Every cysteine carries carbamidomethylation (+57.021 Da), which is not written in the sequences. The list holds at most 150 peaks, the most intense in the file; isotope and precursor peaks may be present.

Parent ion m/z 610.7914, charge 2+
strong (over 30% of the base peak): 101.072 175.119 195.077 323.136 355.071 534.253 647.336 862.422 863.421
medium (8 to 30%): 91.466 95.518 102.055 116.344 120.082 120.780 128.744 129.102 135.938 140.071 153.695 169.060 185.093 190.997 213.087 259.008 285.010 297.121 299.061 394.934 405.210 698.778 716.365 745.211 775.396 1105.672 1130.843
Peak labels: imm(Q) at 101.072, a1 at 102.055, y1 at 175.119, b2-18 at 213.087, y3 at 405.210, y4 at 534.253, y5 at 647.336, y6 at 775.396, y7 at 862.422, y7 iso1 at 863.421
Peptide call: ETQSQLETER (prob. 0.99)
Elemental formula: C48H81N15O22 | Calculated monoisotopic mass: 1219.5681 Da | Precursor mass error: +0.2 ppm | Explained intensity: 47% | Backbone bonds with an ion: 6 of 9 | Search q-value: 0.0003 | Protein match: Desmoplakin (DSP, P15924) | Protein positions: 1923-1932 | Organism: Homo sapiens | Observed mass: 1219.568 Da | Order not shown by the fragments: E1-Q3, T8-E9

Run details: The sample originates from Homo sapiens. Sample details: material: urine; time: within 72 hours of birth; extract: MStern Blotting tryptic digest. The peptides result from digestion with trypsin. Fragment spectra were generated by HCD and measured on Q Exactive.